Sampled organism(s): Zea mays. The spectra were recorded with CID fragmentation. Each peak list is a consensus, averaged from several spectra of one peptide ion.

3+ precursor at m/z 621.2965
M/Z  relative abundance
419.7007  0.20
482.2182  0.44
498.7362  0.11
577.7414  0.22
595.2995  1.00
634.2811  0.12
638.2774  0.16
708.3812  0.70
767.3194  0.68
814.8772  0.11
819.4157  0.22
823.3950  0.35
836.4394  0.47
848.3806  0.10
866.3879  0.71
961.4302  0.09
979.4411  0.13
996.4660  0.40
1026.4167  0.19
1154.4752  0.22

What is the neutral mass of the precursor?
Neutral mass: 1860.868 Da; formula: (m/z − 1.00728) × 3.

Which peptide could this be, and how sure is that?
{"SEGLHNEVC[Carbamidomethyl]QILN[Deamidated]GYK": "99%"}

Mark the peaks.
y(4) = 482.2182; y(8) 2+ = 498.7362; b(10) 2+ = 577.7414; y(5) = 595.2995; b(11) 2+ = 634.2811; b(6) = 638.2774; y(6) = 708.3812; b(7) = 767.3194; y(14)-NH3 2+ = 814.8772; y(7)-NH3 = 819.4157; y(14) 2+ = 823.3950; y(7) = 836.4394; b(8)-H2O = 848.3806; b(8) = 866.3879; y(8)-NH3 = 979.4411; y(8) = 996.4660; b(9) = 1026.4167; b(10) = 1154.4752

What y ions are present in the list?
y4, y5, y6, y7, y8 and y14.